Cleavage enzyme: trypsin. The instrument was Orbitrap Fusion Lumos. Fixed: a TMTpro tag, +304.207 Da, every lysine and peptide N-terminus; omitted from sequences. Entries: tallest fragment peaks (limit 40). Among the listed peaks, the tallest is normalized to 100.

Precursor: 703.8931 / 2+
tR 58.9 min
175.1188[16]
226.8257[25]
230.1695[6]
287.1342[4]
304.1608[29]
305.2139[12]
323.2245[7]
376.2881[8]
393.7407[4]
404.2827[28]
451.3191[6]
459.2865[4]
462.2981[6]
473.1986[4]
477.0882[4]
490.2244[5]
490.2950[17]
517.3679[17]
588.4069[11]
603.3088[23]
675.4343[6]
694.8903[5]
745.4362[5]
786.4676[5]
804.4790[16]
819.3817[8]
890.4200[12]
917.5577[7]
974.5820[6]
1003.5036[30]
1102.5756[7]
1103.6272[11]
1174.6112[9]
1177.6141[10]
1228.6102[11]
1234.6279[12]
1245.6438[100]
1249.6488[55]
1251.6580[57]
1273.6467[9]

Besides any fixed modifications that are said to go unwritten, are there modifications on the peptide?
No, none.

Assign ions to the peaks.
y1 175.1188; y2-NH3 287.1342; y2 304.1608; tag ion 305.2139; a1 376.2881; b1 404.2827; y4-NH3 473.1986; y4 490.2244; b2 517.3679; b3 588.4069; y5 603.3088; b4 675.4343; prec-H2O^2+ 694.8903; b5-H2O 786.4676; b5 804.4790; y7 819.3817; y8 890.4200; b6 917.5577; b7 974.5820; y9 1003.5036; b8 1103.6272

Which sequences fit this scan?
VIASELGEER
Certainty: 99%

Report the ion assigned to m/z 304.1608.
Ion y2 is the peak at m/z 304.1608: the last 2 residues (ER), charge 1+.

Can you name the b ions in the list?
b1, b2, b3, b4, b5, b6, b7 and b8.

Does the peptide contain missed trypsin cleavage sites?
Zero.

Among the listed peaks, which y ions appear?
y1, y2, y4, y5, y7, y8 and y9.